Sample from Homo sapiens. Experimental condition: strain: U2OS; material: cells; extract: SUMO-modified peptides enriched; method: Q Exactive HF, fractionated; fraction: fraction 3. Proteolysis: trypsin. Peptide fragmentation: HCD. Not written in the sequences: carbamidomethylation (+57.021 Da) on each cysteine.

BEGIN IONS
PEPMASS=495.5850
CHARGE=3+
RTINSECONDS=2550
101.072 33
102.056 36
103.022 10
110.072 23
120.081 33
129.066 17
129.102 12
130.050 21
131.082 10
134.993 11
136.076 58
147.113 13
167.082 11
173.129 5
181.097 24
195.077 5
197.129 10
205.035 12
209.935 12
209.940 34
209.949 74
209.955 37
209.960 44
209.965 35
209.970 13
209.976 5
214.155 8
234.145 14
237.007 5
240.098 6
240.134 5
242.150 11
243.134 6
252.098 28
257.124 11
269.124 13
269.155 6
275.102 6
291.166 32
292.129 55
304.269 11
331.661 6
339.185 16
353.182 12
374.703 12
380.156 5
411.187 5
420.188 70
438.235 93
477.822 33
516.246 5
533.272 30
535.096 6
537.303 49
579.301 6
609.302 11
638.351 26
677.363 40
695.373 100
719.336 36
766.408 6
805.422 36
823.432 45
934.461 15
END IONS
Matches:
1. YQQLEGAGTVFGSK (almost certain, 99%)
Modifications: none
Elemental formula: C66H101N17O22
Calculated mass: 1483.7307 Da
Backbone bonds with an ion: 12 of 13
Peak labels: 101.072 [imm(Q)] | 102.056 [imm(E)] | 120.081 [imm(F)] | 129.066 [internal-GA] | 129.102 [y1-H2O+] | 136.076 [imm(Y)] | 147.113 [y1+] | 214.155 [internal-QL-CO] | 234.145 [y2+] | 242.150 [internal-QL] | 243.134 [internal-LE] | 257.124 [internal-QQ] | 269.155 [y5++] | 275.102 [b2-NH3+] | 291.166 [y3+] | 292.129 [b2+] | 339.185 [y7-H2O++] | 374.703 [y8-H2O++] | 420.188 [b3+] | 438.235 [y4+] | 516.246 [b4-NH3+] | 533.272 [b4+] | 537.303 [y5+] | 638.351 [y6+] | 677.363 [y7-H2O+] | 695.373 [y7+] | 719.336 [b6+] | 766.408 [y8+] | 805.422 [y9-H2O+] | 823.432 [y9+] | 934.461 [y10-H2O+]